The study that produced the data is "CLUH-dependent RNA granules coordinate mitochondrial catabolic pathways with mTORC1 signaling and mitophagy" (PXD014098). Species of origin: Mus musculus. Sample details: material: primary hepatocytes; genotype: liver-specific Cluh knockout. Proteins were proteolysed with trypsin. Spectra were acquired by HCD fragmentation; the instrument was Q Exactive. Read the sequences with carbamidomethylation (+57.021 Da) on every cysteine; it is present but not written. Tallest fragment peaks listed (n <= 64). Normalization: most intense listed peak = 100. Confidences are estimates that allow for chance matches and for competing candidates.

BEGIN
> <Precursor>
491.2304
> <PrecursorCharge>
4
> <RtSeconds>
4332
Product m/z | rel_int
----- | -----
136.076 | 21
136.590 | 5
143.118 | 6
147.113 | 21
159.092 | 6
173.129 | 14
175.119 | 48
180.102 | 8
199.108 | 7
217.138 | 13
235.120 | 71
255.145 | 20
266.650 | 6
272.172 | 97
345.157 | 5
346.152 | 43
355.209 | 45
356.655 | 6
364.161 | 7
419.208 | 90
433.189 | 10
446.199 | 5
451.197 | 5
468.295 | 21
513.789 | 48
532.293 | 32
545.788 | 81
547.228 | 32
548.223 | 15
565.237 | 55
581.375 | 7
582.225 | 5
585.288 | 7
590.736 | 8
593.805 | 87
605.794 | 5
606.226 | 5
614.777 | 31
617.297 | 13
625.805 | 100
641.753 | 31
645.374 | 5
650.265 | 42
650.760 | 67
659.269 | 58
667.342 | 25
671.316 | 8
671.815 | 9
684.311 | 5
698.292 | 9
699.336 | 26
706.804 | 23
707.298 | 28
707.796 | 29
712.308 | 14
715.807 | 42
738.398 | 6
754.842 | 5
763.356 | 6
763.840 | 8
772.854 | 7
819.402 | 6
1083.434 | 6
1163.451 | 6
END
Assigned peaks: y1 = 175.119 | y2 = 272.172 | y2++ = 136.590 | y3 = 419.208 | y4 = 532.293 | y4++ = 266.650 | y5 = 645.374 | y9++ = 545.788 | y10++ = 625.805 | y11++ = 699.336 | b2 = 235.120 | b3 = 364.161 | b4 = 451.197 | b5 = 565.237 | b6 = 712.308 | b6++ = 356.655 | b11++ = 659.269 | b12++ = 715.807 | y2-NH3 = 255.145 | y3-CH4SO = 355.209 | y4-CH4SO = 468.295 | y5-CH4SO = 581.375 | y9-CH4SO++ = 513.789 | y10-CH4SO++ = 593.805 | y11-CH4SO++ = 667.342 | b3-H2O = 346.152 | b4-H2O = 433.189 | b5-H2O = 547.228 | b11-H2O++ = 650.265 | b11-NH3++ = 650.760 | b12-H2O++ = 706.804 | b12-NH3++ = 707.298 | b13-NH3++ = 763.840 | a6 = 684.311 | internal-SRSD = 446.199 | b12-NH3++ isotope = 707.796
Assignment: HPESNFCSRSDLLM(ox)PR (99%)
Mods: oxidation on M14
Chemical formula: C81H128N26O27S2
Error: +2.1 ppm
Cleavages seen: 11 of 15
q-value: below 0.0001
Species: Mus musculus
Residues whose order the peaks leave open: H1-P2, S8-D11